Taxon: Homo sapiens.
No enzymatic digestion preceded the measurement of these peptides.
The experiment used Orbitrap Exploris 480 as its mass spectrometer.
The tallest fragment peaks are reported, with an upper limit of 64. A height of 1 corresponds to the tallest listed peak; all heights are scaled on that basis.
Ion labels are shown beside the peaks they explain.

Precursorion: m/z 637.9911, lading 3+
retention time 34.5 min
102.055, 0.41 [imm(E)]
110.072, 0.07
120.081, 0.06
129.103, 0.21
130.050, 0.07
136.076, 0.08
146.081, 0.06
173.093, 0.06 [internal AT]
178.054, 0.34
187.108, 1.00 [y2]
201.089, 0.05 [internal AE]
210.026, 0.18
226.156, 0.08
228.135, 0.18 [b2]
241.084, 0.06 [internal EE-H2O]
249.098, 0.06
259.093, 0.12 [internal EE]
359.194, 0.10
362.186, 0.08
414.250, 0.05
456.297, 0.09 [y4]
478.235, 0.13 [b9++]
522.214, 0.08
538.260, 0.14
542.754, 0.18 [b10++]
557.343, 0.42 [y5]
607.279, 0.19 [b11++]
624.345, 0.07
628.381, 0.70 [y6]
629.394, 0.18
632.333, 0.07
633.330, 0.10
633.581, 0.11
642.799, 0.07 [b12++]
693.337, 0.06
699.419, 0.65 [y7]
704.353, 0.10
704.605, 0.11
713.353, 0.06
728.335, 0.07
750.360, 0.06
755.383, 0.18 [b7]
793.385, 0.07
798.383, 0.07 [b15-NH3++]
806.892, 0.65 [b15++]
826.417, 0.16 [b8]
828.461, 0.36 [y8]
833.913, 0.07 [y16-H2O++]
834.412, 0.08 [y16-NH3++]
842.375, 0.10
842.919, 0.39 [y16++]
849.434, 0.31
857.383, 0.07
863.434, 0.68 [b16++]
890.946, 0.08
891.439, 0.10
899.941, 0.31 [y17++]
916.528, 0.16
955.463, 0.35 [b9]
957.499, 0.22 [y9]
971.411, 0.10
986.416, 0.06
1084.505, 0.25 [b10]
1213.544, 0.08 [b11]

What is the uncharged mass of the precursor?
1910.951 Da, the result of (m/z minus 1.00728) times 3.

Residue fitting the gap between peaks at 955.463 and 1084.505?
Measured gap 129.042 versus residue mass 129.043: a match to glutamate (E).

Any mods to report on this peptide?
Nope.

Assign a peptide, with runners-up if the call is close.
* INANRADAEEEAATRIPA [very high]

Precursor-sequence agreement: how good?
Theoretical m/z = 637.9888, thus error = +3.6 ppm.

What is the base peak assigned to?
mz=187.108; ion=y2; description=the last 2 residues (PA), charge 1+

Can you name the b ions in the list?
b2, b7, b8, b9, b10, b11, b12, b15 and b16.

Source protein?
Cytoplasmic dynein 1 intermediate chain 2 (DYNC1I2, Q13409), residues 621 to 638.